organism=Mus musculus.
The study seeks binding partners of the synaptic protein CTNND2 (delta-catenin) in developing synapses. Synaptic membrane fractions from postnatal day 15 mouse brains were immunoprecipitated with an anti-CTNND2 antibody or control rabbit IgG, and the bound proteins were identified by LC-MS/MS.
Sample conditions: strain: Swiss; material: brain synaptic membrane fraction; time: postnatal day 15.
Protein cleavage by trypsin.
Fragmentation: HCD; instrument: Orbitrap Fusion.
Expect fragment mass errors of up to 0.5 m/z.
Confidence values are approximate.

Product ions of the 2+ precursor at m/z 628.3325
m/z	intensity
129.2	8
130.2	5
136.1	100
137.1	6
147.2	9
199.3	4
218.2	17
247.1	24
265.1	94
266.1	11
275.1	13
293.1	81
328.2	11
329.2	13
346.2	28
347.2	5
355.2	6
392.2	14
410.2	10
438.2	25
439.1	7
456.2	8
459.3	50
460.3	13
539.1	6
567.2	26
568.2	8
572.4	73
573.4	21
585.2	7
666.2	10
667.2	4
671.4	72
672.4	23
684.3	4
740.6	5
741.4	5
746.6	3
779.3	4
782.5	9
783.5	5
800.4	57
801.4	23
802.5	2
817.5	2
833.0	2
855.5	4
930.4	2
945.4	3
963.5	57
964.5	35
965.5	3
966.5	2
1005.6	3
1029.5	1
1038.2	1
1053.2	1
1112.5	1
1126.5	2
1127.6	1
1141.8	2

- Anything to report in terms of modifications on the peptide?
  The answer is no.

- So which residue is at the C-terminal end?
  K, lysine.

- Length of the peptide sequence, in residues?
  10 residues in total.

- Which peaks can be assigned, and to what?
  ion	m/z
y1 +K	147.2
y2 +A	218.2
y3 +Q	346.2
y4 +I	459.3
y5 +I	572.4
y6 +V	671.4
y7 +E	800.4
y8 +Y	963.5
b2 +EY	293.1
b3 +Y	456.2
b4 +E	585.2
b5 +V	684.3
y1-H2O	129.2
y3-H2O	328.2
y3-NH3	329.2
y7-H2O	782.5
b2-H2O	275.1
b3-H2O	438.2
b4-H2O	567.2
b5-H2O	666.2
b6-H2O	779.3
a2	265.1
imm. Y	136.1
y4 M+1	460.3
y5 M+1	573.4
b5-H2O M+1	667.2
y6 M+1	672.4
y7 M+1	801.4
y8 M+1	964.5

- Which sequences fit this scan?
  EYYEVIIQAK [99%]

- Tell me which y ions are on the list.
  y1, y2, y3, y4, y5, y6, y7 and y8.

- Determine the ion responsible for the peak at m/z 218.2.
  The peak at m/z 218.2 comes from y2, that is, the last 2 residues (AK), charge 1+.

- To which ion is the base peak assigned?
  The signal at m/z 136.1 corresponds to imm. Y, namely the immonium ion of tyrosine.